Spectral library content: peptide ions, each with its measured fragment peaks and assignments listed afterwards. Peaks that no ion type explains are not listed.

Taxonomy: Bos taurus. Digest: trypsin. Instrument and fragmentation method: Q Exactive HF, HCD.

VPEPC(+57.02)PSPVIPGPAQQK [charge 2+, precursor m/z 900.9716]
169.13	10	a2
197.13	10	b2
227.10	11	internal PE
230.10	10	internal PC(+57.02)-CO
258.09	31	internal PC(+57.02)
258.14	5	y2-NH3
275.17	4	y2
326.17	9	b3
451.23	6	internal PGPAQ
484.19	4	internal PEPC(+57.02)
494.29	5	internal PSPVI
571.32	9	y5
579.29	5	internal PGPAQQ
583.25	9	b5
609.84	5	y12++
628.34	5	y6
638.29	4	internal PC(+57.02)PSPV
708.37	7	y7-NH3
725.39	100	y7
738.39	22	y14++
767.34	7	b7
838.48	11	y8
851.43	6	y16++
963.46	11	b9
1034.60	21	y10
1076.54	29	b10
1121.62	4	y11
1218.68	42	y12
1378.72	4	y13
1475.76	13	y14
1604.81	4	y15
P(correct): 99%